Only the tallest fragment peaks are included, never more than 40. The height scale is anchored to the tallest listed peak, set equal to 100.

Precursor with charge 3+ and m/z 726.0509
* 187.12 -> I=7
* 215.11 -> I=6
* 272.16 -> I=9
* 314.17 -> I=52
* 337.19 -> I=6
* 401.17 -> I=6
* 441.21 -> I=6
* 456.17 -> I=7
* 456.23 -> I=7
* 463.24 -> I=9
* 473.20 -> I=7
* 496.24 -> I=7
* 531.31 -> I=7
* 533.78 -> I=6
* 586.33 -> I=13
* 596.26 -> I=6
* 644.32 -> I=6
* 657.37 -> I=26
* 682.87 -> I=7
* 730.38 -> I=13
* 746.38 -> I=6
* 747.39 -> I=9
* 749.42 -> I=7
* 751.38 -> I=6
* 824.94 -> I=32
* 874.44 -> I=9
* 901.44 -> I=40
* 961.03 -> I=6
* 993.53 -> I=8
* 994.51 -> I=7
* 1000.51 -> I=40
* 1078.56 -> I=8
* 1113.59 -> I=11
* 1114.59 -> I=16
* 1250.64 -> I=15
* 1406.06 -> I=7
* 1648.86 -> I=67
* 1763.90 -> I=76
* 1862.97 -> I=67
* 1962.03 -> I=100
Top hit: DVVVDGVELHLVEDALNSPR - 0.99
Calculated mass: 2175.1172 Da; Share of listed intensity explained: 73%; Cleavages seen: 10 of 19; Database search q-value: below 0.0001; Protein: Agrin (agrn, A0A8D0AV65); Location: 2057-2076; Measured neutral mass: 2175.131 Da
Fragment annotation: 586.33 y(5); 657.37 y(6); 901.44 y(8); 1000.51 y(9); 1113.59 y(10); 1250.64 y(11); 1648.86 y(15); 824.94 y(15)++; 1763.90 y(16); 1862.97 y(17); 1962.03 y(18); 314.17 b(3); 751.38 b(14)-H2O++; 401.17 int DGVE

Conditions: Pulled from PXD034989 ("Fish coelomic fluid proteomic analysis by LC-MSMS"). Proteins were cut into peptides with trypsin. Instrument used: timsTOF Pro.